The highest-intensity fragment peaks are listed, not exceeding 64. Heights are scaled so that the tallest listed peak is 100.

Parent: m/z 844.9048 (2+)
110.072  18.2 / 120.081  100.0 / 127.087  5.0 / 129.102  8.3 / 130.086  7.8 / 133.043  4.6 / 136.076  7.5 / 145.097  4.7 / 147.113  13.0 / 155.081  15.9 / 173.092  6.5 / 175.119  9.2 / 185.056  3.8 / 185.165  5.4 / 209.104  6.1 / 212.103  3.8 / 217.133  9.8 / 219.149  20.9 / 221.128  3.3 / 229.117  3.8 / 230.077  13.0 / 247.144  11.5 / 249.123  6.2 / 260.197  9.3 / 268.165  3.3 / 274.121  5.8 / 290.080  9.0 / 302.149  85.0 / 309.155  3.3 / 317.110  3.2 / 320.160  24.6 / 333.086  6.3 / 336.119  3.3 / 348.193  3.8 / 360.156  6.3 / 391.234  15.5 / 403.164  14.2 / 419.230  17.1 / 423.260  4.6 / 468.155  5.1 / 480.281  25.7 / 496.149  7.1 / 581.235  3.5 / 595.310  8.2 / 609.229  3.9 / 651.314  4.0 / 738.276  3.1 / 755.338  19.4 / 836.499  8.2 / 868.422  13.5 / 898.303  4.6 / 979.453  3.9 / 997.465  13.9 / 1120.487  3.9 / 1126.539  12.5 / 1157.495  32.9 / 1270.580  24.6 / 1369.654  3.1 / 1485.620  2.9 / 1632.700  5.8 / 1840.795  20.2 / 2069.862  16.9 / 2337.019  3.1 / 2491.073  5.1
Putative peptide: ATFVIC(+57.02)EIC(+57.02)DGYIK, very high, 99%
Mass error: +0.0 ppm | Share of listed intensity explained: 74% | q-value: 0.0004 | Precursor neutral mass: 1687.795 Da
Ion assignments: y1 +K = 147.113 | y2 +I = 260.197 | y3 +Y = 423.260 | y4 +G = 480.281 | y5 +D = 595.310 | y6 +C(+57.02) = 755.338 | y7 +I = 868.422 | y8 +E = 997.465 | y9 +C(+57.02) = 1157.495 | y10 +I = 1270.580 | y11 +V = 1369.654 | b2 +AT = 173.092 | b3 +F = 320.160 | b4 +V = 419.230 | y1-18 = 129.102 | y1-17 = 130.086 | y8-18 = 979.453 | b2-18 = 155.081 | b3-18 = 302.149 | a2 = 145.097 | a4 = 391.234 | internal FV-28 = 219.149 | internal TF-28 = 221.128 | internal FV = 247.144 | internal TF = 249.123 | internal IC(+57.02) = 274.121 | internal C(+57.02)E = 290.080 | internal C(+57.02)DG = 333.086 | internal DGY = 336.119 | internal TFV = 348.193 | internal IC(+57.02)E = 403.164 | internal C(+57.02)DGY = 496.149 | F immonium = 120.081 | C(cam) immonium = 133.043 | Y immonium = 136.076

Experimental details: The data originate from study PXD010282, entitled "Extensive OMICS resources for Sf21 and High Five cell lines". The study's record names Spodoptera frugiperda and Trichoplusia ni. Recorded for this sample: strain: Sf21; material: cells; extract: tryptic peptides, high pH reversed-phase prefractionated; method: MaxQuant Andromeda peak list, HCD FTMS. For digestion, trypsin was used. Peaks come from MaxQuant's processed lists, in which most multiply charged fragments are given as 1+.